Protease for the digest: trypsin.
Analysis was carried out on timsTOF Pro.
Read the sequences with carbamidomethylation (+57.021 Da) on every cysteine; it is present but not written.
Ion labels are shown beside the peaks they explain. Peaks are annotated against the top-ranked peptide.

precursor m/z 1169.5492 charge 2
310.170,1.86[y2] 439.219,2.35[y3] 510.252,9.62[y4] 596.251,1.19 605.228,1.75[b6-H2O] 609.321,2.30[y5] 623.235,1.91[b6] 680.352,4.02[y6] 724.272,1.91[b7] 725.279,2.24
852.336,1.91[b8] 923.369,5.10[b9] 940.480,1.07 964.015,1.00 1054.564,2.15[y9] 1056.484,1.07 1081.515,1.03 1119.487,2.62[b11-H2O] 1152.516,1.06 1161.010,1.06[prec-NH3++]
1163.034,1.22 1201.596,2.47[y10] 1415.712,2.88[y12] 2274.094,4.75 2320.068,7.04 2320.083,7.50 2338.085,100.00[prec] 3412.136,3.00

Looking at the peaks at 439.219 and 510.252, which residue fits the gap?
That is a gap of 71.033, so it matches alanine (A) (residue mass 71.037).

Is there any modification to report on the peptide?
Yes, oxidation on M12.

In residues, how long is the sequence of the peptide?
Its length is 21 residues.

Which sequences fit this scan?
1. GGEESYTQATIM(ox)VFQAVAEYK (very high, 99%)

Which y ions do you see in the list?
y2, y3, y4, y5, y6, y9, y10 and y12.

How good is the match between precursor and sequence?
The error is +0.2 ppm, given a calculated m/z of 1169.5490.

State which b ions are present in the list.
b6, b7, b8 and b9.

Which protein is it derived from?
Complement component C3-4 (Q9DDV9, Oncorhynchus mykiss), residues 1283 to 1303; it is shared, with other genes numbering 2.